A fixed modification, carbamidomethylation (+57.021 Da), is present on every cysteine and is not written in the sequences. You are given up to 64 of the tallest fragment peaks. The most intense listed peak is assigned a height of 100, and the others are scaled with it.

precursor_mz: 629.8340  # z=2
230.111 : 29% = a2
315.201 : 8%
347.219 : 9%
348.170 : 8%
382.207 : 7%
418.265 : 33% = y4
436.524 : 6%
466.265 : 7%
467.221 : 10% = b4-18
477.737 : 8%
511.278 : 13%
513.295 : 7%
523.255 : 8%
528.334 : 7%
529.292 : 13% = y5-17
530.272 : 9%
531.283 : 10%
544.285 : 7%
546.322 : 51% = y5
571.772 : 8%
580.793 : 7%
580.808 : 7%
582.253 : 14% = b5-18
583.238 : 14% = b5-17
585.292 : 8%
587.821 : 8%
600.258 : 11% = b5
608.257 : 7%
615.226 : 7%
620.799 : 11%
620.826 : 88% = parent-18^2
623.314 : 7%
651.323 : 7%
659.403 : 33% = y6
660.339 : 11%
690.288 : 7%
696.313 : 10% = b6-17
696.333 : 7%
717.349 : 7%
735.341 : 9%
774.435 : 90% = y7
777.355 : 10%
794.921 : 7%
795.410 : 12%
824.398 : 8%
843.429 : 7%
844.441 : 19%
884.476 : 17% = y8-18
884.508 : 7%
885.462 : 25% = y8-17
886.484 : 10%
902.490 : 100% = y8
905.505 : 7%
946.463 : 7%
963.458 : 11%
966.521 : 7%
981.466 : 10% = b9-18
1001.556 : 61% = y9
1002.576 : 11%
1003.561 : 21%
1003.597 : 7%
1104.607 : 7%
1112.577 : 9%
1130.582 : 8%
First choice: QEVQDLQASLK, 0.99
Chemical formula: C53H91N15O20
Calculated mass: 1257.6565 Da
Share of listed intensity explained: 60%
Protein match: Early endosome antigen 1 (EEA1, Q15075)
Precursor neutral mass: 1257.653 Da
Order taken from the database: Q1-E2, A8-K11

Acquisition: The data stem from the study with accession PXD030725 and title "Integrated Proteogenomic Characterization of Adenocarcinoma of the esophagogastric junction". The biological source of the sample is Homo sapiens. Digestion: trypsin. Data acquired on autoflex.